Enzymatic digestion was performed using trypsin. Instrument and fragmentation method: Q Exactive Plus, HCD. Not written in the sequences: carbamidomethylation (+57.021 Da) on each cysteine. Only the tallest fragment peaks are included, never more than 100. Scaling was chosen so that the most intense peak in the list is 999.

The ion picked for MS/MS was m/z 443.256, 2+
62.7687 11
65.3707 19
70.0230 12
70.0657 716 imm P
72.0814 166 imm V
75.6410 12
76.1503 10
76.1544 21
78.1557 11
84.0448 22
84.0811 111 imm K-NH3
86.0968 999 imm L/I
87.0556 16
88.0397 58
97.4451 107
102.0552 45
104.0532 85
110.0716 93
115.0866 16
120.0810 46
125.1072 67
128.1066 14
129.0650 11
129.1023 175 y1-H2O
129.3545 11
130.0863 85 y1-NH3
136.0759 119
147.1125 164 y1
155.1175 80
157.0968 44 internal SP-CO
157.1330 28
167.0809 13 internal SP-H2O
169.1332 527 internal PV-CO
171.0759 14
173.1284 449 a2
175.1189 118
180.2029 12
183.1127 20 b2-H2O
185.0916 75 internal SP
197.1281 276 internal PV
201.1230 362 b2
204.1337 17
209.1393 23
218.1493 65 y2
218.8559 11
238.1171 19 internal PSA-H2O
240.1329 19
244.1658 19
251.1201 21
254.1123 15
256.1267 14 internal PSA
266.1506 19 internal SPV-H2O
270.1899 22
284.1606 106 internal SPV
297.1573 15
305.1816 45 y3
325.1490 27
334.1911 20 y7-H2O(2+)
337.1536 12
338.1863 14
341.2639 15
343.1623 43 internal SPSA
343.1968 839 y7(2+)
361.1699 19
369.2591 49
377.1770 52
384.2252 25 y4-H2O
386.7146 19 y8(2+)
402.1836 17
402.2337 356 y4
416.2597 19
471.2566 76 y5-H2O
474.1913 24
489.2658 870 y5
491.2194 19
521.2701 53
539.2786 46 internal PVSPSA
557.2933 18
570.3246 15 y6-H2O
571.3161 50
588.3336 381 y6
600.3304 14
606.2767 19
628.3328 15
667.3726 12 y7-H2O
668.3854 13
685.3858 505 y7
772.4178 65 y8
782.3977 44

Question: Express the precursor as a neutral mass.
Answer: Computed: 884.497 Da. Method: (m/z − 1.00728) × 2.

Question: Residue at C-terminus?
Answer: Lysine, K.

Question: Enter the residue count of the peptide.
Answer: 9 residues in total.

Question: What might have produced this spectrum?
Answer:
* LSPVSPSAK [very strong, 99%]

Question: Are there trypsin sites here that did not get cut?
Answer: Missed cleavages: none.

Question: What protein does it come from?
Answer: Ankyrin-2 (Ank2, Q8C8R3), residues 1815 to 1823.

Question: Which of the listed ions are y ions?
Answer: y1, y2, y3, y4, y5, y6, y7 and y8.

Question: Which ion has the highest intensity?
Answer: The ion imm L/I accounts for m/z 86.0968: the immonium ion of leucine or isoleucine.